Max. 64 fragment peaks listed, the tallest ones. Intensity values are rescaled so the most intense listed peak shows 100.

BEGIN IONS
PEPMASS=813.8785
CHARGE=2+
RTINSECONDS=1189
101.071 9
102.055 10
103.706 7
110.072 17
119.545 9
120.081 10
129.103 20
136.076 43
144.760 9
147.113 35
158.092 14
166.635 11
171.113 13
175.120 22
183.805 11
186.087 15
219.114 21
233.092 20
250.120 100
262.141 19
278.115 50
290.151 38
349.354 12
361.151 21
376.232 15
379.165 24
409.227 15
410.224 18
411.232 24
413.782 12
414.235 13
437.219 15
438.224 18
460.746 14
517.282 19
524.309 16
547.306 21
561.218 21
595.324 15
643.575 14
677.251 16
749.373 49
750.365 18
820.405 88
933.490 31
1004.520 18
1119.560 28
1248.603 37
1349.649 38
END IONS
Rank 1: NYTEDAIASDSEAIK
Certainty: firm
Runners-up: none close
Calculated mass: 1625.7421 Da | Explained intensity: 56% | Cleavages seen: 9 of 14 | Protein match: Proteasome subunit alpha-type 8 (PSMA8, Q8TAA3) | Location: 183-197 | Taxon: Homo sapiens | Order not shown by the fragments: N1-Y2, S9-D10, S11-I14
Fragment assignments: 102.06 immonium E | 129.10 y1-H2O | 136.08 immonium Y | 147.11 y1 | 250.12 a2 | 278.12 b2 | 361.15 b3-H2O | 379.17 b3 | 547.31 y5 | 677.25 b6-NH3 | 749.37 y7 | 820.41 y8 | 933.49 y9 | 1004.52 y10 | 1119.56 y11 | 1248.60 y12 | 1349.65 y13

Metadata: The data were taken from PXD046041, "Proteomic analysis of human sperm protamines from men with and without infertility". Species sampled: Homo sapiens. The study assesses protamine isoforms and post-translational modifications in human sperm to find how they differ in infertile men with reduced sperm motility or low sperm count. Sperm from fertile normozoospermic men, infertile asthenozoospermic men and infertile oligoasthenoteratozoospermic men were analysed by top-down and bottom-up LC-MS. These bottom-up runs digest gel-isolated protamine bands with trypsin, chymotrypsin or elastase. Sample details: material: sperm; extract: acid-extracted protamines, gel bands of protamine 1 and 2. Digested with trypsin. The instrument was Orbitrap Fusion Lumos.